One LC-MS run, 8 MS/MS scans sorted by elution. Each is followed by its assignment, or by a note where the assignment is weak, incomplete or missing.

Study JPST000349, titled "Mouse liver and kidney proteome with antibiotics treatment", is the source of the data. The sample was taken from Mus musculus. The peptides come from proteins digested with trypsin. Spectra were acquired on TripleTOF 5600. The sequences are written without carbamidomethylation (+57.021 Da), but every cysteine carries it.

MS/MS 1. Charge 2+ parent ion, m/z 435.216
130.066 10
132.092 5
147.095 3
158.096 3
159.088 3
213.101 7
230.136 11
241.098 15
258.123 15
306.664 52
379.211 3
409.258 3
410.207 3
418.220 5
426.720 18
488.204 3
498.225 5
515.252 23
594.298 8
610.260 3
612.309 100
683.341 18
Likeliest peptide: no confident match
Neutral mass: 868.417 Da

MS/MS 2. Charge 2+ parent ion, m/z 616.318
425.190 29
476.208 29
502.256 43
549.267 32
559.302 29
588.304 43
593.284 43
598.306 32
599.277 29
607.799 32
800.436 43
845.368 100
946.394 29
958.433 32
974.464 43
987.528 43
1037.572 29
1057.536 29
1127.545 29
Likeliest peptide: TREDLDDLVR, probability 50%
Neutral mass: 1230.621 Da
Labelled peaks: y8 974.464, b7 845.368, b8 958.433, b9 1057.536, parent-NH3²⁺ 607.799

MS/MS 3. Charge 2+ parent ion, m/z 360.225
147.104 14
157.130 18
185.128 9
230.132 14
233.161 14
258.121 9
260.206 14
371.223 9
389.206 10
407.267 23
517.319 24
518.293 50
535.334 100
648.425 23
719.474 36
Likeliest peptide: not identified
Neutral mass: 718.435 Da

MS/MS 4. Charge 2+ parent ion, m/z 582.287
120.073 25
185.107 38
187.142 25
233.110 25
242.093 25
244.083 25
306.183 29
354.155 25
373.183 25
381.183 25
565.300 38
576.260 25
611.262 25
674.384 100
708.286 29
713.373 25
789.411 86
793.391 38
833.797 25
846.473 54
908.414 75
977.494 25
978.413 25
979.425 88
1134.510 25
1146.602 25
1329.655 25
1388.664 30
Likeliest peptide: unidentified
Neutral mass: 1162.559 Da

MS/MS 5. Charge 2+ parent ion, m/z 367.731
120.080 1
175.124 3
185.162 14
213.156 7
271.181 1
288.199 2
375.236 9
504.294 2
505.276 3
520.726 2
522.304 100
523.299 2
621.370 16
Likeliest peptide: none found
Neutral mass: 733.447 Da

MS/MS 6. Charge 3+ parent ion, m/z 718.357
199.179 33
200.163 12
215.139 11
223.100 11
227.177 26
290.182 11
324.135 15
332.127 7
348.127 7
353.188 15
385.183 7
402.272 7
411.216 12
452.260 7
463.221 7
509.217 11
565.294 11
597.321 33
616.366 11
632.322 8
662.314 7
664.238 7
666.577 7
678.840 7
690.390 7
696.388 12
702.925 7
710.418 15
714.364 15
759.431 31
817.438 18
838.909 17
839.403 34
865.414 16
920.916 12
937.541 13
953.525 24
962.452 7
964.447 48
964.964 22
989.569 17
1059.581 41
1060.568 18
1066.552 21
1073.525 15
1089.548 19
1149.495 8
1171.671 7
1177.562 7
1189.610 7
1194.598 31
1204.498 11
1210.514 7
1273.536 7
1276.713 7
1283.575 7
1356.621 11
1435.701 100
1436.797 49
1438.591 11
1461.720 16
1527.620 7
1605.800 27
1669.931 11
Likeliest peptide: not identified
Neutral mass: 2152.049 Da

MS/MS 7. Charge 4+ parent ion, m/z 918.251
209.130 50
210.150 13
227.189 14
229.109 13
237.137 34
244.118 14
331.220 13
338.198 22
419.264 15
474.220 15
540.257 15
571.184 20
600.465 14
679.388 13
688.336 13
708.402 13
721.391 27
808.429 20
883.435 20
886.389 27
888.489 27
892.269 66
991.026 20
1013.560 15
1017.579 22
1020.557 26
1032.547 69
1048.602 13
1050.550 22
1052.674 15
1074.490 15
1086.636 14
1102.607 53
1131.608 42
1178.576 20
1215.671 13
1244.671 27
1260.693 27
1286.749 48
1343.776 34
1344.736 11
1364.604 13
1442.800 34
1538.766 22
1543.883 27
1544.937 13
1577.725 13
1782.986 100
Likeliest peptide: none found
Neutral mass: 3668.975 Da

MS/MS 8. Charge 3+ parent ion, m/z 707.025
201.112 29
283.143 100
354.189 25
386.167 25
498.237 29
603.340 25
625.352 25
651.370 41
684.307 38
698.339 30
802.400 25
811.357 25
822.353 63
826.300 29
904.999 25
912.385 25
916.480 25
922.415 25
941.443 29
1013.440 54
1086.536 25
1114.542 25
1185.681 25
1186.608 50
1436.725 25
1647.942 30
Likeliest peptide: no peptide assigned
Neutral mass: 2118.053 Da